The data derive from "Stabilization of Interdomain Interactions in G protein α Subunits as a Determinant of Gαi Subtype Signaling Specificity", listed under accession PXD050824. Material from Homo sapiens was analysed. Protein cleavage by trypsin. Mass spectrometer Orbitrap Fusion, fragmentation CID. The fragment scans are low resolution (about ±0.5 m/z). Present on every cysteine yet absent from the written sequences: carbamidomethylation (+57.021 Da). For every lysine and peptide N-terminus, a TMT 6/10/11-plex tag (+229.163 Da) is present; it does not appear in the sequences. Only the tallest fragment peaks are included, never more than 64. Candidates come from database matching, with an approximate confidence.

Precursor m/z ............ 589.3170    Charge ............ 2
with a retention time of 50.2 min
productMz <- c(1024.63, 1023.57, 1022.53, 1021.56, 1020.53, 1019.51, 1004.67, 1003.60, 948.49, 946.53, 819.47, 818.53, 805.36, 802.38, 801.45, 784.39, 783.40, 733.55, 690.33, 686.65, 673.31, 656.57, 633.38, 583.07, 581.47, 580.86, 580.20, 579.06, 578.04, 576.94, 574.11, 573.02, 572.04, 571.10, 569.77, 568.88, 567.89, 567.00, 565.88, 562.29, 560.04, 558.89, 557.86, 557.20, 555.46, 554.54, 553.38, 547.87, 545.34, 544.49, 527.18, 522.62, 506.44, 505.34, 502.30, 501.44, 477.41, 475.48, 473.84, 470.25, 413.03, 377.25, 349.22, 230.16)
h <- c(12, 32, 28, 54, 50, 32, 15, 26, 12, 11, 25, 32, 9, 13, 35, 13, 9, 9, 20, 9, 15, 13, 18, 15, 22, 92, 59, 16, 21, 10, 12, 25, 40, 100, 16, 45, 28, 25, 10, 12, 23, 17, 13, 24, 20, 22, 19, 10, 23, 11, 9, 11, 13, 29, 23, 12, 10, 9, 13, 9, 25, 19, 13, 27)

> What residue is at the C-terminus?
Arginine, i.e. R.

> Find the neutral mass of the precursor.
Mass (neutral) 1176.619 Da, computed as (m/z − 1.00728) × 2.

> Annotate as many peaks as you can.
349.22: a1; 377.25: b1; 477.41: a2; 505.34: b2; 506.44: b2 isotope; 545.34: y5; 580.20: p-18(2+); 633.38: b3; 673.31: y6; 784.39: y7-17; 801.45: y7; 802.38: y7 isotope; 818.53: b5; 946.53: b6; 1003.60: b7; 1004.67: b7 isotope

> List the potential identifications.
1. FQQGQQGR: 99%

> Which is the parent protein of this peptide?
ATP-dependent RNA helicase DDX54 (DDX54, Q8TDD1), residues 604 to 611.

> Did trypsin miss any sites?
Missed cleavages: none.

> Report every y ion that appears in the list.
y5, y6 and y7.

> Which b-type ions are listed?
b1, b2, b3, b5, b6 and b7.